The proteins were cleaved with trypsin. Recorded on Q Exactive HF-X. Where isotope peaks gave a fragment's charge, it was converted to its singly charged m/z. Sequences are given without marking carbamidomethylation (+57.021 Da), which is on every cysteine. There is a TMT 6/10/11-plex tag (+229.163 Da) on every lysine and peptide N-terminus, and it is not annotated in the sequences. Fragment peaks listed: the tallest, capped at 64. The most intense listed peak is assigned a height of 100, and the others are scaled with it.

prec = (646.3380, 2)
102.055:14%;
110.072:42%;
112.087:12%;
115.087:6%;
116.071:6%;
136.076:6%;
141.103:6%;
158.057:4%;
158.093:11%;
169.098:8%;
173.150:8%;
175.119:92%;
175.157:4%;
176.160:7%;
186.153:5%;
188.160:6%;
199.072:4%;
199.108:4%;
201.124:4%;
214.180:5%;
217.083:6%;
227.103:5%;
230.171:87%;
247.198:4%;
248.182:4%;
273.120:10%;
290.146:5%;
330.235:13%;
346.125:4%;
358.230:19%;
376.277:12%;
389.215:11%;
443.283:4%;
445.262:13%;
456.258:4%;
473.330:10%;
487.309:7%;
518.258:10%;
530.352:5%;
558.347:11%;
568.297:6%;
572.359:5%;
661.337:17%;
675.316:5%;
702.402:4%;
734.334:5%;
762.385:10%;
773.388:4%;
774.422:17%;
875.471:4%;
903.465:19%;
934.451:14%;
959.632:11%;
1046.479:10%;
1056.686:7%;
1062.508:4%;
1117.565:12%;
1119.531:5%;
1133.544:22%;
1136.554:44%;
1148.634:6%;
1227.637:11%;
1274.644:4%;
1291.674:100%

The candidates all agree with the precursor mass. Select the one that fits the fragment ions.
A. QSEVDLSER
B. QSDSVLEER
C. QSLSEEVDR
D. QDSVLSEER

Answer: C
Matching b and y ions: 5 for A, 5 for B, 12 for C and 4 for D.

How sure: high, 99%
Peak annotations: 102.055 = imm E, 112.087 = imm R-NH3, 158.093 = y1-NH3, 175.119 = y1, 230.171 = intact tag, 273.120 = y2-NH3, 290.146 = y2, 330.235 = a1, 346.125 = int SEE, 358.230 = b1, 389.215 = y3, 445.262 = b2, 518.258 = y4, 530.352 = a3, 558.347 = b3, 734.334 = y6, 774.422 = b5, 875.471 = a6, 903.465 = b6, 934.451 = y8, 1117.565 = b8, 1291.674 = precursor